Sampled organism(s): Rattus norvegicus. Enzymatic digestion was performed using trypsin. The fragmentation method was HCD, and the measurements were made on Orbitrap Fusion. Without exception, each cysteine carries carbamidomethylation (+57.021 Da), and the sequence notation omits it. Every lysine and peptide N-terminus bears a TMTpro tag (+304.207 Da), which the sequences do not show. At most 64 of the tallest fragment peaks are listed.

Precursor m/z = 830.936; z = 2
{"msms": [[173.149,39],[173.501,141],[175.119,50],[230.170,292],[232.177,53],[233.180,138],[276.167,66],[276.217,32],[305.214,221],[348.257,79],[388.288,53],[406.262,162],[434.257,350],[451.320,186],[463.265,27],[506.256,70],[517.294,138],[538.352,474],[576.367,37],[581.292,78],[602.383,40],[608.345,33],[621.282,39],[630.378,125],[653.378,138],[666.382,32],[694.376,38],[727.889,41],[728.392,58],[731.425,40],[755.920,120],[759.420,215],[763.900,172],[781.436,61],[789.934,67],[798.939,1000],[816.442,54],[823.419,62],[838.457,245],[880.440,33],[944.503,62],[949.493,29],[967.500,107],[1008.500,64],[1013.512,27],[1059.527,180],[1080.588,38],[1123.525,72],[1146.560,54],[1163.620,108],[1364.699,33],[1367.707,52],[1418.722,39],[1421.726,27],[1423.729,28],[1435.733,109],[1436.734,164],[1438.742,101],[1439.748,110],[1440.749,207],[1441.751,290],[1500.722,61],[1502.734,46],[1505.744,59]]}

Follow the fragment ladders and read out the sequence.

In neutral form, the 2+ precursor at m/z 830.936 has a mass of 1659.857 Da.

From a start of water plus a proton (19.018), the y ions read from the C-terminal end:
y1 451.320: +432.302 = K(+304.21)
y2 538.352: +87.032 = S
y3 653.378: +115.026 = D
y4 781.436: +128.058 = Q
y5 838.457: +57.021 = G
y6 967.500: +129.043 = E
y7 1080.588: +113.088 = L/I
Subtracting the last y ion from MH+: 580.28 = a gap consistent with E + M(+15.99), after taking off the terminal +304.21

Here is the b series, read from the N-terminus and starting from a proton (1.007):
b1 434.257: +433.250 = E with the terminal +304.21
b2 581.292: +147.035 = M(+15.99)
b3 694.376: +113.084 = L/I
b4 823.419: +129.043 = E
b5 880.440: +57.021 = G
b6 1008.500: +128.060 = Q
b7 1123.525: +115.025 = D
What is left from the last b ion to MH+ less water: 519.33 = a gap consistent with K(+304.21) + S

We match the spectrum to EM(+15.99)LEGQDSK, calculated mass 1659.863 Da. These steps cannot tell L from I.

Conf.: 0.99
Explained peaks:
tag ion	305.214
a1	406.262
b1	434.257
y1	451.320
b2-CH4SO	517.294
y2	538.352
b2	581.292
b3-CH4SO	630.378
y3	653.378
a3	666.382
b3	694.376
b4-CH4SO	759.420
y4	781.436
parent-CH4SO^2	798.939
b5-CH4SO	816.442
b4	823.419
y5	838.457
b5	880.440
b6-CH4SO	944.503
y6-H2O	949.493
y6	967.500
b6	1008.500
b7-CH4SO	1059.527
y7	1080.588
b7	1123.525
b8-CH4SO	1146.560
y8-CH4SO	1163.620